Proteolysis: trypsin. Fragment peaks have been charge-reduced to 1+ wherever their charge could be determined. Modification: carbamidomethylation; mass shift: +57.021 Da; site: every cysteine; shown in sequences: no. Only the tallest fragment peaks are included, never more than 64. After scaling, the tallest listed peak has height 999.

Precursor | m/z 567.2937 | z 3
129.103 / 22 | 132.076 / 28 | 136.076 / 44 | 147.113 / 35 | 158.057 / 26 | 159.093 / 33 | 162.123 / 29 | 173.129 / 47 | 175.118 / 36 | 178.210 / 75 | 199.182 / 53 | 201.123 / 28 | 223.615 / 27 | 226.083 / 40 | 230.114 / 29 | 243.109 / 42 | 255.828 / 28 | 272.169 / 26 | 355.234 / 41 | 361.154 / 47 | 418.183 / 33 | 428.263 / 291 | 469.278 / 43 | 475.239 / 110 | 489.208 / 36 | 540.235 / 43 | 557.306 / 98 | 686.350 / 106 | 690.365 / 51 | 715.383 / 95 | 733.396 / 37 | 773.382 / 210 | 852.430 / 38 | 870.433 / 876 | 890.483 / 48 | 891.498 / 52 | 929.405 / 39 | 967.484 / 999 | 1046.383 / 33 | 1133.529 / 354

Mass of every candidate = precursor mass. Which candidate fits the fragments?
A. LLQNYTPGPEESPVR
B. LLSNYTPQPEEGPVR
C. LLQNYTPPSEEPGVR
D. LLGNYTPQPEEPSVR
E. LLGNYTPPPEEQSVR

Choice C (LLQNYTPPSEEPGVR). Matches (b and y ions) = 6 for A, 4 for B, 10 for C, 1 for D and 1 for E.

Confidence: 99%
Fragment assignments:
y9: 967.484
y8: 870.433
y4: 428.263
y7: 773.382
y9-H2O^2: 475.239
y6: 686.350
y5: 557.306
b6-H2O: 715.383
a2: 199.182
imm(Y): 136.076
b4: 469.278
internal PPSEE: 540.235
internal QN: 243.109
b3: 355.234
y8-H2O: 852.430
b6: 733.396
y1: 175.118